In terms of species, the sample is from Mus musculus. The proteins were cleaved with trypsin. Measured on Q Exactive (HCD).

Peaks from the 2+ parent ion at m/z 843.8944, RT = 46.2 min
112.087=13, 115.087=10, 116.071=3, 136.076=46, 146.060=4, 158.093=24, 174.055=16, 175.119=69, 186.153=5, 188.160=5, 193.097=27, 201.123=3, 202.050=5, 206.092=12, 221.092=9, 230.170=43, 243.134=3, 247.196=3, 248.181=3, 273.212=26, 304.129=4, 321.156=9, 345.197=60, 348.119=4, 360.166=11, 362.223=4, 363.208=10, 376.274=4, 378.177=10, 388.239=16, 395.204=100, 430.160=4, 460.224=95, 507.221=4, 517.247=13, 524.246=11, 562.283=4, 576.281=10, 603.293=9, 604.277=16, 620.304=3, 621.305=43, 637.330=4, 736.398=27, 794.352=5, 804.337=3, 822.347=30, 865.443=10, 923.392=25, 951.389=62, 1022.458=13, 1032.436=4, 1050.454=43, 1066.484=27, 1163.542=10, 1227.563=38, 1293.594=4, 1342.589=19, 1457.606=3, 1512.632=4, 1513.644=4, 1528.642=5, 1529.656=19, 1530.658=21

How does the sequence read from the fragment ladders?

The precursor, m/z 843.8944 with charge state 2+, has neutral mass 1685.774 Da.

From the C-terminus, the y series, with water plus one proton (19.018) as its origin:
y1 175.119: +156.101 = R
y3 395.204: +220.085 = a gap consistent with G + Y
y4 524.246: +129.042 = E
y5 637.330: +113.084 = L/I
y6 736.398: +99.068 = V
y7 865.443: +129.045 = E
y? 1227.563: +362.120 = a gap (residues unknown)
y? 1342.589: +115.026 = D
End of the y ladder to MH+: 344.19 = D with the terminal +229.16

b ladder (N-terminus first), start = proton (1.007):
b1 345.197: +344.190 = D with the terminal +229.16
b2 460.224: +115.027 = D
b3 517.247: +57.023 = G
b4 604.277: +87.030 = S
b? 822.347: +218.070 = a gap consistent with A + M(+15.99), or M + S
b? 951.389: +129.042 = E
b? 1050.454: +99.065 = V
b? 1163.542: +113.088 = L/I

The steps fix [TMT6plex]-DDGS<gap 218.070>EVLE<gap 220.085>R, where a mass stands for residues that they leave open. Read L as L or I.

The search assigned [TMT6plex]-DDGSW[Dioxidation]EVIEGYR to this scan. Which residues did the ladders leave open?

W[Dioxidation] accounts for the 218.070 gap (calc. 218.069).
GY accounts for the 220.085 gap (calc. 220.085).
The peptide's calculated mass is 1685.774 Da.

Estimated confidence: 90%
Peak assignments: 395.204 y3 | 460.224 b2 | 175.119 y1 | 951.389 b6 | 345.197 b1 | 136.076 imm. Y | 1050.454 b7 | 230.170 cleaved tag | 1227.563 y10 | 822.347 b5 | 193.097 GY-CO internal | 736.398 y6 | 1066.484 y8-NH3 | 923.392 a6 | 158.093 y1-NH3 | 1342.589 y11 | 604.277 b4 | 517.247 b3 | 1022.458 a7 | 112.087 imm. R-NH3 | 524.246 y4 | 1163.542 b8 | 378.177 y3-NH3 | 865.443 y7 | 576.281 a4 | 321.156 y2-NH3 | 221.092 GY internal | 794.352 a5 | 348.119 W[Dioxidation]E internal | 637.330 y5 | 507.221 y4-NH3 | 620.304 y5-NH3 | 243.134 IE internal | 804.337 b5-H2O